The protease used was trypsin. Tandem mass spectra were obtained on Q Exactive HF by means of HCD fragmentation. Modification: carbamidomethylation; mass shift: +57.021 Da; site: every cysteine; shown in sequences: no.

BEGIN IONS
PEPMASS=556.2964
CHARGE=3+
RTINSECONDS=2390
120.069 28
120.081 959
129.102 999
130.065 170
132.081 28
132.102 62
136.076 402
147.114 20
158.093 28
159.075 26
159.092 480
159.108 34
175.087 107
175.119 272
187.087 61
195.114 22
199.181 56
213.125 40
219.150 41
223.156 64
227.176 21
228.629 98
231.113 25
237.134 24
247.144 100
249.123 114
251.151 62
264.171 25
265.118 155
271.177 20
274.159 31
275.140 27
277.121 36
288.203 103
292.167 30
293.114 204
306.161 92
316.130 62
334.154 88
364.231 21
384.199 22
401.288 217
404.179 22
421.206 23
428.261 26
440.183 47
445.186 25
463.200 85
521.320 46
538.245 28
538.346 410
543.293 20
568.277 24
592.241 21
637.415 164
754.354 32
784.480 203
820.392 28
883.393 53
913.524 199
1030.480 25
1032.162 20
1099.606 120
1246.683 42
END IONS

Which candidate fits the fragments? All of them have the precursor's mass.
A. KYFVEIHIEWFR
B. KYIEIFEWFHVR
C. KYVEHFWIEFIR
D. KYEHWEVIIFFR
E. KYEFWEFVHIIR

E
Compare the matched b and y ions: 2 for A, 2 for B, 3 for C, 4 for D and 15 for E.

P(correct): 0.99
Ion assignments: 120.081 immonium F, 136.076 immonium Y, 158.093 y1-NH3, 159.092 immonium W, 175.119 y1, 199.181 internal II-CO, 219.150 internal FV-CO, 223.156 internal HI-CO, 227.176 internal II, 237.134 internal VH, 247.144 internal FV, 249.123 internal EF-CO, 251.151 internal HI, 264.171 a2, 265.118 internal YE-CO, 271.177 y2-NH3, 274.159 b2-H2O, 275.140 b2-NH3, 277.121 internal EF, 288.203 y2, 292.167 b2, 293.114 internal YE, 306.161 internal FW-CO, 316.130 internal WE, 334.154 internal FW, 401.288 y3, 404.179 b3-NH3, 421.206 b3, 440.183 internal YEF, 445.186 internal EFW-H2O, 463.200 internal EFW, 521.320 y4-NH3, 538.346 y4, 568.277 b4, 592.241 internal EFWE, 637.415 y5, 754.354 b5, 784.480 y6, 883.393 b6, 913.524 y7, 1030.480 b7, 1099.606 y8, 1246.683 y9